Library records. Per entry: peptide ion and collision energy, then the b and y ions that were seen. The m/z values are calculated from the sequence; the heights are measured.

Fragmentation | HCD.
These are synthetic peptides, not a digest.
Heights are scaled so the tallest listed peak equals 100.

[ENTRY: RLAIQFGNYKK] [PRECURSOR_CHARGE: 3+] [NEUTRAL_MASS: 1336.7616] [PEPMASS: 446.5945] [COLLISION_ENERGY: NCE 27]
peak_mz 147.113, int 7, ann y1+
peak_mz 227.660, int 2, ann b4++
peak_mz 270.192, int 3, ann b2+
peak_mz 275.208, int 6, ann y2+
peak_mz 276.661, int 1, ann y4++
peak_mz 291.690, int 12, ann b5++
peak_mz 305.171, int 6, ann y5++
peak_mz 341.230, int 72, ann b3+
peak_mz 378.706, int 17, ann y6++
peak_mz 438.271, int 7, ann y3+
peak_mz 442.735, int 4, ann y7++
peak_mz 454.314, int 100, ann b4+
peak_mz 552.314, int 9, ann y4+
peak_mz 582.372, int 54, ann b5+
peak_mz 609.336, int 54, ann y5+
peak_mz 729.441, int 3, ann b6+
peak_mz 756.404, int 68, ann y6+
peak_mz 786.462, int 2, ann b7+
peak_mz 884.462, int 7, ann y7+
peak_mz 900.505, int 2, ann b8+
peak_mz 1063.568, int 2, ann b9+
END

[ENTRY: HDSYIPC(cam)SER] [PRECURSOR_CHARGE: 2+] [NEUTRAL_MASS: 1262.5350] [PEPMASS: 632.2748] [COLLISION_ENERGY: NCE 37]
peak_mz 175.119, int 28, ann y1+
peak_mz 253.093, int 100, ann b2+
peak_mz 304.162, int 3, ann y2+
peak_mz 340.125, int 17, ann b3+
peak_mz 391.194, int 5, ann y3+
peak_mz 503.188, int 17, ann b4+
peak_mz 551.224, int 3, ann y4+
peak_mz 616.273, int 9, ann b5+
peak_mz 648.277, int 94, ann y5+
peak_mz 761.361, int 18, ann y6+
peak_mz 924.424, int 18, ann y7+
peak_mz 1011.456, int 85, ann y8+
peak_mz 1126.483, int 65, ann y9+
END

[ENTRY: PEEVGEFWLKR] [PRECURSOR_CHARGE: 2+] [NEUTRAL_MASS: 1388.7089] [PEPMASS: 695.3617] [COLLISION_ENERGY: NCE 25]
peak_mz 175.119, int 24, ann y1+
peak_mz 227.103, int 61, ann b2+
peak_mz 303.214, int 11, ann y2+
peak_mz 356.145, int 72, ann b3+
peak_mz 416.298, int 10, ann y3+
peak_mz 455.214, int 42, ann b4+
peak_mz 468.259, int 2, ann y7++
peak_mz 512.235, int 5, ann b5+
peak_mz 517.793, int 4, ann y8++
peak_mz 582.314, int 40, ann y9++
peak_mz 602.377, int 15, ann y4+
peak_mz 641.278, int 13, ann b6+
peak_mz 646.835, int 31, ann y10++
peak_mz 749.446, int 28, ann y5+
peak_mz 788.346, int 5, ann b7+
peak_mz 878.488, int 14, ann y6+
peak_mz 935.510, int 100, ann y7+
peak_mz 974.425, int 4, ann b8+
peak_mz 1034.578, int 44, ann y8+
peak_mz 1087.510, int 7, ann b9+
peak_mz 1163.621, int 67, ann y9+
peak_mz 1215.604, int 9, ann b10+
peak_mz 1292.663, int 15, ann y10+
END

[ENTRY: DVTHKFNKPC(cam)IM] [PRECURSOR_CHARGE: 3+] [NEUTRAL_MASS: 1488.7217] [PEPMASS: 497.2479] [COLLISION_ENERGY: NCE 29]
peak_mz 150.058, int 44, ann y1+
peak_mz 215.103, int 24, ann b2+
peak_mz 263.142, int 6, ann y2+
peak_mz 316.150, int 3, ann b3+
peak_mz 364.690, int 2, ann b6++
peak_mz 453.209, int 3, ann b4+
peak_mz 485.759, int 3, ann b8++
peak_mz 519.267, int 7, ann y8++
peak_mz 520.226, int 9, ann y4+
peak_mz 534.285, int 2, ann b9++
peak_mz 581.304, int 5, ann b5+
peak_mz 587.797, int 24, ann y9++
peak_mz 614.301, int 22, ann b10++
peak_mz 638.320, int 100, ann y10++
peak_mz 648.321, int 5, ann y5+
peak_mz 670.843, int 29, ann b11++
peak_mz 687.855, int 2, ann y11++
peak_mz 728.373, int 1, ann b6+
peak_mz 762.364, int 4, ann y6+
peak_mz 842.416, int 2, ann b7+
peak_mz 909.432, int 6, ann y7+
peak_mz 970.510, int 1, ann b8+
peak_mz 1037.527, int 8, ann y8+
END

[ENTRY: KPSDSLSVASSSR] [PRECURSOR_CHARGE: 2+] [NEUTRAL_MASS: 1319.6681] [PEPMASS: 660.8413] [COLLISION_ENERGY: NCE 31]
peak_mz 175.119, int 8, ann y1+
peak_mz 226.155, int 25, ann b2+
peak_mz 262.151, int 2, ann y2+
peak_mz 313.187, int 2, ann b3+
peak_mz 349.183, int 2, ann y3+
peak_mz 428.214, int 10, ann b4+
peak_mz 436.215, int 9, ann y4+
peak_mz 507.252, int 26, ann y5+
peak_mz 515.246, int 2, ann b5+
peak_mz 596.794, int 39, ann y12++
peak_mz 606.321, int 15, ann y6+
peak_mz 628.330, int 6, ann b6+
peak_mz 693.353, int 36, ann y7+
peak_mz 715.362, int 4, ann b7+
peak_mz 806.437, int 13, ann y8+
peak_mz 814.430, int 6, ann b8+
peak_mz 885.468, int 3, ann b9+
peak_mz 893.469, int 37, ann y9+
peak_mz 1008.496, int 19, ann y10+
peak_mz 1095.528, int 55, ann y11+
peak_mz 1146.564, int 2, ann b12+
peak_mz 1192.580, int 100, ann y12+
END

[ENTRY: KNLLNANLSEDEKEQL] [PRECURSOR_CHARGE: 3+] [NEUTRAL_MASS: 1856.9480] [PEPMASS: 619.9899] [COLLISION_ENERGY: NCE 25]
peak_mz 132.102, int 35, ann y1+
peak_mz 260.160, int 7, ann y2+
peak_mz 327.700, int 7, ann b6++
peak_mz 356.229, int 9, ann b3+
peak_mz 384.722, int 36, ann b7++
peak_mz 389.203, int 3, ann y3+
peak_mz 441.264, int 44, ann b8++
peak_mz 445.709, int 3, ann y7++
peak_mz 469.313, int 20, ann b4+
peak_mz 484.780, int 15, ann b9++
peak_mz 489.225, int 15, ann y8++
peak_mz 517.298, int 15, ann y4+
peak_mz 545.767, int 11, ann y9++
peak_mz 549.301, int 4, ann b10++
peak_mz 583.356, int 17, ann b5+
peak_mz 602.788, int 4, ann y10++
peak_mz 606.815, int 6, ann b11++
peak_mz 646.341, int 24, ann y5+
peak_mz 654.393, int 27, ann b6+
peak_mz 761.368, int 62, ann y6+
peak_mz 768.436, int 100, ann b7+
peak_mz 799.905, int 29, ann b14++
peak_mz 808.412, int 13, ann y14++
peak_mz 863.934, int 51, ann b15++
peak_mz 881.520, int 37, ann b8+
peak_mz 890.410, int 54, ann y7+
peak_mz 968.552, int 9, ann b9+
peak_mz 977.442, int 71, ann y8+
peak_mz 1090.526, int 8, ann y9+
END